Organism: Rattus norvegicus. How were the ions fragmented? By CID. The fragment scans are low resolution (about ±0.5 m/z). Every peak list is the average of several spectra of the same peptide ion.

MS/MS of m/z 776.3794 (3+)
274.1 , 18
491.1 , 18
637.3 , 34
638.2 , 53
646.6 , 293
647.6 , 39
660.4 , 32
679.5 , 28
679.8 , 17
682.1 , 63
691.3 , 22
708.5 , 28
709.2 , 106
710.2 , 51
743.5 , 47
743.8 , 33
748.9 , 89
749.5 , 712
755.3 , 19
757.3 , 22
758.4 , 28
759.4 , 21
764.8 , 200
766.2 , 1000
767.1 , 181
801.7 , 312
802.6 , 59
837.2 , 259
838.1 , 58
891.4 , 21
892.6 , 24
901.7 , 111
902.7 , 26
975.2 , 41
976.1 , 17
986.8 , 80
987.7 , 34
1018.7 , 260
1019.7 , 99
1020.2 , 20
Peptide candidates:
* QYSM(+15.99)EAAPAAPFRPSQGFLSR - 0.99
Modified residues: oxidation on M4 | Chemical formula: C103H155N29O31S | Monoisotopic mass: 2326.1165 Da | Share of listed intensity explained: 58% | Bonds covered: 9 of 20
Fragment matches: {"638.2": "b5-NH3", "646.6": "y11++", "679.5": "y19+++", "682.1": "y12++", "709.2": "b6-NH3", "710.2": "b6-NH3 isotope", "758.4": "b14-H2O++", "766.2": "y14++", "801.7": "y15++", "837.2": "y16++", "891.4": "y8", "892.6": "y17-H2O++", "901.7": "y17++", "975.2": "y18++", "1018.7": "y19++"}